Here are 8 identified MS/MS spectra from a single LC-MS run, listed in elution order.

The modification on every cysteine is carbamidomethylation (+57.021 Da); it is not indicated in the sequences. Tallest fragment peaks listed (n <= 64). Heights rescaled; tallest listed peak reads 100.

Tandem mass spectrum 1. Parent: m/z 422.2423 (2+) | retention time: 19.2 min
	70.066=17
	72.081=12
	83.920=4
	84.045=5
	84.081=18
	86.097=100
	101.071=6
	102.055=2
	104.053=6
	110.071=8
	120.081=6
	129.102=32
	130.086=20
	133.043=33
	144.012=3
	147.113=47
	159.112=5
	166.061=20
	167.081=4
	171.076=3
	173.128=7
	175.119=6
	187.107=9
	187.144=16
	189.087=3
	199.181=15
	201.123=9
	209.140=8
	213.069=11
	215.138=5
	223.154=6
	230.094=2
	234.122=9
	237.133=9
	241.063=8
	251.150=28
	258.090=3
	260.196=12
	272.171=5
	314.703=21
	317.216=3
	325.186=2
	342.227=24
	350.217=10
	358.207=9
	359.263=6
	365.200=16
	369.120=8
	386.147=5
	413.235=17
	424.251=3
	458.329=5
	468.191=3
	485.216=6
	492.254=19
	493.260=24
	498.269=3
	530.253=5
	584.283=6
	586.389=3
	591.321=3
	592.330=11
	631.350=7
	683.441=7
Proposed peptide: CPQVVIK, 99%
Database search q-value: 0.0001
Order not fixed by the main ion series: none
Peak identities: {"86.097": "immonium L/I", "147.113": "y1", "133.043": "a1", "129.102": "y1-H2O", "342.227": "y6 2+", "130.086": "y1-NH3", "84.081": "immonium K-NH3", "70.066": "immonium P", "413.235": "p-H2O 2+", "72.081": "immonium V", "260.196": "y2", "369.120": "b3-NH3", "683.441": "y6", "485.216": "b4", "584.283": "b5", "101.071": "immonium Q", "359.263": "y3", "458.329": "y4", "386.147": "b3", "84.045": "immonium Q-NH3", "424.251": "PQVV internal", "258.090": "b2", "586.389": "y5", "468.191": "b4-NH3", "230.094": "a2", "325.186": "PQV internal"}

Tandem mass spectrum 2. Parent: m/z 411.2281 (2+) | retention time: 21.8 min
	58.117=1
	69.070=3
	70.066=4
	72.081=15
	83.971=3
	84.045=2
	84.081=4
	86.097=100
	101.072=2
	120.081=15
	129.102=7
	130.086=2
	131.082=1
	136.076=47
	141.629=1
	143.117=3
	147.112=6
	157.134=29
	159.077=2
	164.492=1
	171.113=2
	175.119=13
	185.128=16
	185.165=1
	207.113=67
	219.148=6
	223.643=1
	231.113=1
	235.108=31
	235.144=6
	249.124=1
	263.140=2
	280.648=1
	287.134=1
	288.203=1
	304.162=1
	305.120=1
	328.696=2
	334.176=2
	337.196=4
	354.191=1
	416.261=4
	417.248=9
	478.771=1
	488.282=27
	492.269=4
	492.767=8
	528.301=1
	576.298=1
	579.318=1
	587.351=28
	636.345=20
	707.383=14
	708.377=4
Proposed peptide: AYVALER, 95%
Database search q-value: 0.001
Order not fixed by the main ion series: A1-Y2
Peak identities: {"86.097": "immonium L/I", "207.113": "a2", "136.076": "immonium Y", "235.108": "b2", "157.134": "AL-CO internal", "587.351": "y5", "488.282": "y4", "185.128": "AL internal", "72.081": "immonium V", "175.119": "y1", "417.248": "y3", "235.144": "YV-CO internal", "143.117": "VA-CO internal", "334.176": "b3", "171.113": "VA internal", "84.045": "immonium E-H2O", "263.140": "YV internal", "304.162": "y2", "287.134": "y2-NH3"}

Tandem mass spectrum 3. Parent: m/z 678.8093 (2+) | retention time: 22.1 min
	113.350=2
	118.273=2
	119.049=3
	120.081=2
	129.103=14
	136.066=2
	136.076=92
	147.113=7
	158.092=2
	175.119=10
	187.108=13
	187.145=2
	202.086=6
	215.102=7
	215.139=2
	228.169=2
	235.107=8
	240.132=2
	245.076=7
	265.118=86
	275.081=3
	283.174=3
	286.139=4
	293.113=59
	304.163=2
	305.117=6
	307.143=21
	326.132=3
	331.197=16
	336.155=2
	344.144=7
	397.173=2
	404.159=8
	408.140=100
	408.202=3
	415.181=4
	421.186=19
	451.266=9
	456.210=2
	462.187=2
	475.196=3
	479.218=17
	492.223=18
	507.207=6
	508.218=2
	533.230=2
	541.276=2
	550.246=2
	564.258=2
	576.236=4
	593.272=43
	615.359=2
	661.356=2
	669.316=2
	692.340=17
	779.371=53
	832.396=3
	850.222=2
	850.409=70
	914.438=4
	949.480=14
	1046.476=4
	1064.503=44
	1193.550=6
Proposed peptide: YEDVASVTANCK, 99%
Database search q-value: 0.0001
Order not fixed by the main ion series: none
Peak identities: {"408.140": "b3", "136.076": "immonium Y", "265.118": "a2", "850.409": "y8", "293.113": "b2", "779.371": "y7", "1064.503": "y10", "593.272": "y5", "307.143": "y2", "421.186": "y3", "492.223": "y4", "692.340": "y6", "129.103": "y1-H2O", "949.480": "y9", "187.108": "SV internal", "404.159": "y3-NH3", "245.076": "ED internal", "147.113": "y1", "344.144": "EDV internal", "215.102": "DV internal", "1193.550": "y11", "507.207": "b4", "286.139": "DVA internal", "415.181": "EDVA internal", "275.081": "NC internal", "832.396": "y8-H2O", "475.196": "y4-NH3", "326.132": "EDV-H2O internal"}

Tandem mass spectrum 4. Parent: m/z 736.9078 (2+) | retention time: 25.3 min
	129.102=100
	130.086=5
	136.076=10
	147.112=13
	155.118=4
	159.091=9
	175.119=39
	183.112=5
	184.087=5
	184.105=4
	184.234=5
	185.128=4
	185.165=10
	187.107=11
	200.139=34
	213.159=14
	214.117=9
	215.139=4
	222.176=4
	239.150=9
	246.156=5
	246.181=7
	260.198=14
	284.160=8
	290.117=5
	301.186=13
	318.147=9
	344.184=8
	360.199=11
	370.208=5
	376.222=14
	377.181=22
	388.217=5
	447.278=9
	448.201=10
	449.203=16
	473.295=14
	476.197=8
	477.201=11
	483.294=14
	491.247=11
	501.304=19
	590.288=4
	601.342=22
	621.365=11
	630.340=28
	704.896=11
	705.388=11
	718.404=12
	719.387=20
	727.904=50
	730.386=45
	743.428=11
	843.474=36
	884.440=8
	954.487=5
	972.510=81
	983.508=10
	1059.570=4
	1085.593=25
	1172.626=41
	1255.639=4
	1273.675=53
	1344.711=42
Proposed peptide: KATSIEIEQLNAR, 99%
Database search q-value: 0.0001
Order not fixed by the main ion series: Q9-L10
Peak identities: {"972.510": "y8", "1273.675": "y11", "727.904": "p-H2O 2+", "730.386": "y6", "1344.711": "y12", "1172.626": "y10", "175.119": "y1", "843.474": "y7", "200.139": "b2", "630.340": "b6", "1085.593": "y9", "601.342": "y5", "501.304": "b5", "483.294": "b5-H2O", "301.186": "b3", "360.199": "y3", "743.428": "b7", "983.508": "b9-NH3", "284.160": "b3-NH3", "183.112": "b2-NH3", "370.208": "b4-H2O", "388.217": "b4", "246.156": "y2"}

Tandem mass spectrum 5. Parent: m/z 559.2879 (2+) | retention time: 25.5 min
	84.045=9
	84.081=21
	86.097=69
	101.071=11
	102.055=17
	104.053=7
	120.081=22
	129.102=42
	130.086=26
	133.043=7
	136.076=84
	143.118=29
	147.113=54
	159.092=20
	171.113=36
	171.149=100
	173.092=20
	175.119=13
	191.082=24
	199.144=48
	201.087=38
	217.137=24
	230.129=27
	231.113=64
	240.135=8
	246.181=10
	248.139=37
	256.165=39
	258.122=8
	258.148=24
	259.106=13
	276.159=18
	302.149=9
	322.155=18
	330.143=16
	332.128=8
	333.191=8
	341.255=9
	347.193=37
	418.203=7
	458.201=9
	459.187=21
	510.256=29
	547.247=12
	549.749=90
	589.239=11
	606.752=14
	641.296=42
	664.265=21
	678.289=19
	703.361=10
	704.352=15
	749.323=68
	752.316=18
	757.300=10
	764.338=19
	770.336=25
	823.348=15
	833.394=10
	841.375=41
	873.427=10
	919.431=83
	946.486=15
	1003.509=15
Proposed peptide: VVGIAMENER, 99%
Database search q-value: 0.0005
Order not fixed by the main ion series: N8-E9
Peak identities: {"171.149": "a2", "919.431": "y8", "86.097": "immonium L/I", "749.323": "y6", "199.144": "b2", "256.165": "b3", "678.289": "y5", "102.055": "immonium E", "175.119": "y1", "547.247": "y4", "84.045": "immonium E-H2O", "332.128": "AME internal", "418.203": "y3", "104.053": "immonium M"}

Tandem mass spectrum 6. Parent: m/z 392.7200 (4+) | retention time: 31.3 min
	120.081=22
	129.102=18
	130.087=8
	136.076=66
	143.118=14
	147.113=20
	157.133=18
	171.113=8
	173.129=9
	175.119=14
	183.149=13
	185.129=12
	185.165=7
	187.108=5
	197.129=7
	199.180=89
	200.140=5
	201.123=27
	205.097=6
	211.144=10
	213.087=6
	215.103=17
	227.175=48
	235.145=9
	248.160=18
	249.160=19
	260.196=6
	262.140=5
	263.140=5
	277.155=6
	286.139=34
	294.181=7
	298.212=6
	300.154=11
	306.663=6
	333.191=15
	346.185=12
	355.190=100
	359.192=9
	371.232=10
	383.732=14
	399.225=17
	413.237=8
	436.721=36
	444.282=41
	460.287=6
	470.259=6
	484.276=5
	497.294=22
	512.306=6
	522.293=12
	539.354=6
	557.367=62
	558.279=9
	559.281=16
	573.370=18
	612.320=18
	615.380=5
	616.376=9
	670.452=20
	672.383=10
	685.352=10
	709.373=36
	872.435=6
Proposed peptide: VDAILAIYPDGHKR, 99%
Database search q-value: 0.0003
Order not fixed by the main ion series: V1-D2, A6-I7, G11-K13
Peak identities: {"355.190": "y6 2+", "136.076": "immonium Y", "436.721": "y7 2+", "709.373": "y6", "286.139": "b3", "497.294": "y4", "612.320": "y5", "399.225": "b4", "215.103": "b2", "175.119": "y1", "346.185": "y6-H2O 2+", "300.154": "DAI internal", "413.237": "DAIL internal", "872.435": "y7", "298.212": "AIL internal", "512.306": "b5", "306.663": "y5 2+", "187.108": "a2"}

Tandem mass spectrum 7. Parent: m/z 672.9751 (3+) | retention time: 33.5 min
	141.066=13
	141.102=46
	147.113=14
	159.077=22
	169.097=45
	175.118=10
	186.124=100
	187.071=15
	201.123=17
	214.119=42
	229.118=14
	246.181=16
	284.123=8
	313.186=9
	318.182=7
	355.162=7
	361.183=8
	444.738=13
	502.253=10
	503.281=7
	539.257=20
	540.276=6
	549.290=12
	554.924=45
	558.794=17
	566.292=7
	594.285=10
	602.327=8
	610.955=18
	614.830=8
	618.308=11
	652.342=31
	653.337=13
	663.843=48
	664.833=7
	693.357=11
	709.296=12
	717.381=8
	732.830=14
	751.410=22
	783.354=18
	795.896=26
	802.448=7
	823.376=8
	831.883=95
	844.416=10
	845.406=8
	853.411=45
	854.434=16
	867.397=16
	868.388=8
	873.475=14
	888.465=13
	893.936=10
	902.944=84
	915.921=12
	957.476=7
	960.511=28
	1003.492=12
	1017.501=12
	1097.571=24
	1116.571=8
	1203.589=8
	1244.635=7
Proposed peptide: GEPAPTCTWYHVDQEVK, 99%
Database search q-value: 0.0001
Order not fixed by the main ion series: G1-E2, C7-T8, Q14-E15
Peak identities: {"831.883": "y13 2+", "159.077": "a2", "783.354": "y12 2+", "610.955": "y15 3+", "246.181": "y2", "867.397": "y14 2+", "854.434": "y7", "187.071": "b2", "147.113": "y1", "732.830": "y11 2+", "915.921": "y15 2+", "1017.501": "y8", "618.308": "y5", "717.381": "y6", "284.123": "b3", "823.376": "y13-NH3 2+", "1203.589": "y9", "355.162": "b4", "503.281": "y4"}

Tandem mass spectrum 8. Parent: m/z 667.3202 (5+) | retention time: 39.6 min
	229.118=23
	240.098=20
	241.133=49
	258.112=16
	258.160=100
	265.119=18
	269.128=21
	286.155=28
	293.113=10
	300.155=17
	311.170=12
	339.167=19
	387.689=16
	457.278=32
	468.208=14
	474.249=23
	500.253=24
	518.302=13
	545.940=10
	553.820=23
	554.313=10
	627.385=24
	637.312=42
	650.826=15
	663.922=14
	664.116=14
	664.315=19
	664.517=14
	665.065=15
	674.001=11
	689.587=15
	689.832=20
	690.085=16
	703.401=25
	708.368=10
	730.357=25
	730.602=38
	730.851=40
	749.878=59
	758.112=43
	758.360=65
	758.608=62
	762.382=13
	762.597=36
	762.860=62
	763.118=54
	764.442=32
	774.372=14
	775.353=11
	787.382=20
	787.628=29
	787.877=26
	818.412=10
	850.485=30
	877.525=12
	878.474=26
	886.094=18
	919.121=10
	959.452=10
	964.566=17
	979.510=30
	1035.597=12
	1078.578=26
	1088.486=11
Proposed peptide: WVEYVDQQHEHFVHPTVIENAHYMAPR, 90%
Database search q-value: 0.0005
Order not fixed by the main ion series: W1-V2, E3-V5, D6-V13, P15-T16, V17-I18, N20-A21, M24-R27
Peak identities: {"258.160": "a2", "749.878": "y13 2+", "637.312": "y5", "286.155": "b2", "500.253": "y13 3+", "474.249": "y4", "229.118": "y4-NH3 2+", "886.094": "y22 3+", "387.689": "y6 2+", "650.826": "y11 2+", "774.372": "y6", "1088.486": "y9", "818.412": "y14 2+", "545.940": "y14 3+", "959.452": "y8"}
Probable co-eluting peptide: DLAASIHGLPNVK (2+, m/z 667.87): b3 300.155, y4 457.278, y6 627.385, b7 708.368, y7 764.442, y8 877.525, b9 878.474, y10 1035.597

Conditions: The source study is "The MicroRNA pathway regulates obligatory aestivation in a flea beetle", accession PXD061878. The sample was obtained from Psylliodes chrysocephalus. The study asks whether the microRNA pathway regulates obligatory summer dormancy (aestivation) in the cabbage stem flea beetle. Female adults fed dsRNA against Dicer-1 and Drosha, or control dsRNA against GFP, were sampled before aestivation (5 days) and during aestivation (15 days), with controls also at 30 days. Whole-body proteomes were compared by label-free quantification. Sample conditions: material: whole body, adult females (pool of 4). The enzyme used for digestion was trypsin. Spectra from Q Exactive, fragmentation method HCD.